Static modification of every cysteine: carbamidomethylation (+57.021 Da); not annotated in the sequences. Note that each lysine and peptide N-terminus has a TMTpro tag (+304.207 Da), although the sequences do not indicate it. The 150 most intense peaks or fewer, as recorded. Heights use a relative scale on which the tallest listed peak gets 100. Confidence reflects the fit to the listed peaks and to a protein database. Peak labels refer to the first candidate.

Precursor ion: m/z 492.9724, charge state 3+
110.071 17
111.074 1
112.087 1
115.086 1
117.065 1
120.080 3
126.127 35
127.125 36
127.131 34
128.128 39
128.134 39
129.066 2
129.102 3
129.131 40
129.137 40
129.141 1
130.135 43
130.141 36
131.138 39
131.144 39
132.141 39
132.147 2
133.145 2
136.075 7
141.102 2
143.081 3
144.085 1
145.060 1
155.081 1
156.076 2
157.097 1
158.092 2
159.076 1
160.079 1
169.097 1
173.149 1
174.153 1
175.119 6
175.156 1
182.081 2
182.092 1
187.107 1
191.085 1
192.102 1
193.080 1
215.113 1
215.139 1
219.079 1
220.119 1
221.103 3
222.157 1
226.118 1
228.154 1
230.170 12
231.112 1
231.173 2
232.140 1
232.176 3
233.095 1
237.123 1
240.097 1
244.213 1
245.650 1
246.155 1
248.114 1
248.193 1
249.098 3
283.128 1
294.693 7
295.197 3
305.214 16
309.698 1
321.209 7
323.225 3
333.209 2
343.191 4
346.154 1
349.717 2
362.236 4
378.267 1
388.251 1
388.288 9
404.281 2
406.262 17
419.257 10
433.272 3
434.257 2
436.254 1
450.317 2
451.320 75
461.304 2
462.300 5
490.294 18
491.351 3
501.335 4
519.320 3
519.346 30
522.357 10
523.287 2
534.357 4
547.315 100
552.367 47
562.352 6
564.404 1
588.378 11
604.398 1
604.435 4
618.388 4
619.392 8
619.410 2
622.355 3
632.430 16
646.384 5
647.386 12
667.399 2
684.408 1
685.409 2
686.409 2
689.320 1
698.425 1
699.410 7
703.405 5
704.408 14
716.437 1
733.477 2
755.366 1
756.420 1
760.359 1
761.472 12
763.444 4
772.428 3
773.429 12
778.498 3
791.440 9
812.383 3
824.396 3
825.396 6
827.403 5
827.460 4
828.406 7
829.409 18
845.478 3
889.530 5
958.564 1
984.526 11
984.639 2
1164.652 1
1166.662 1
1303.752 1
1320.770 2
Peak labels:
* 451.320 = y1
* 588.378 = y2
* 294.693 = y2^2
* 716.437 = y3
* 845.478 = y4
* 958.564 = y5
* 406.262 = b1
* 519.346 = b2
* 632.430 = b3
* 761.472 = b4
* 889.530 = b5
* 698.425 = y3-18
* 699.410 = y3-17
* 501.335 = b2-18
* 378.267 = a1
* 491.351 = a2
* 604.435 = a3
* 733.477 = a4
* 110.071 = immonium H
* 305.214 = tag ion
* 126.127 = reporter ion
* 127.125 = reporter ion
* 127.131 = reporter ion
* 128.128 = reporter ion
* 128.134 = reporter ion
* 129.131 = reporter ion
* 129.137 = reporter ion
* 129.141 = reporter ion
* 130.135 = reporter ion
* 130.141 = reporter ion
* 131.138 = reporter ion
* 131.144 = reporter ion
* 132.141 = reporter ion
* 132.147 = reporter ion
* 133.145 = reporter ion
* 111.074 = immonium H M+1
* 295.197 = y2^2 M+1
Best hit: TLIEQHK (0.99)
Modified residues: only the fixed ones; Formula: C54[13C]14H115N13[15N]4O18; Monoisotopic mass: 1475.8957 Da; Precursor error: -0.2 ppm; Explained intensity: 59%; Backbone bonds with an ion: 6 of 6; From protein: Dystonin (Dst, Q91ZU6); Species: Mus musculus; Precursor neutral mass: 1475.895 Da

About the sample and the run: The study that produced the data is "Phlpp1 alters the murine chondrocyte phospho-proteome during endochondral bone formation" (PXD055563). The sample was taken from Mus musculus. Recorded for this sample: material: chondrocytes; extract: total protein (unenriched); fraction: 09. Proteolytic enzyme: trypsin. Spectra were acquired on Orbitrap Fusion Lumos.